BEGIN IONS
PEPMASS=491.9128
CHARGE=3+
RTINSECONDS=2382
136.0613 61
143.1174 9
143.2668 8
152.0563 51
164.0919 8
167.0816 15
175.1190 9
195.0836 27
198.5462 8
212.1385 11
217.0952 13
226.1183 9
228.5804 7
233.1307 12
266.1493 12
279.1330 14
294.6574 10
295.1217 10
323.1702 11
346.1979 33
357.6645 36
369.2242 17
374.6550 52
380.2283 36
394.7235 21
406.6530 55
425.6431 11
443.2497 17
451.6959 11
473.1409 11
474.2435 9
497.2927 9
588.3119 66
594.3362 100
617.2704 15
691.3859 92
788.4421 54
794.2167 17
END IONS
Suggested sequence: VS(+79.97)PPQPPPPQPPR, probability 0.99
Molecular formula: C64H101N18O20P
Precursor error: -0.8 ppm
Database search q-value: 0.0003
Protein match: Isoform 5 of Splicing factor 1 (SF1, Q15637-5)
Position in protein: 111-123
Organism: Homo sapiens
Measured neutral mass: 1472.717 Da
Order taken from the database: V1-Q5, P9-Q10
Annotated peaks:
  175.1190 y1 +R
  369.2242 y3 +PP
  594.3362 y5 +PQ
  691.3859 y6 +P
  346.1979 y6++
  788.4421 y7 +P
  394.7235 y7++
  443.2497 y8++ +P
  266.1493 b3-H3PO4
  588.3119 b6-H3PO4
  226.1183 internal PQ
  323.1702 internal PPQ

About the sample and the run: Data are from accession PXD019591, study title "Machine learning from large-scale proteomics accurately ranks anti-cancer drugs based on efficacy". Species of origin: Homo sapiens. The sample: material: cancer cell line. The sample was digested using trypsin. The peptides were measured on Q Exactive Plus.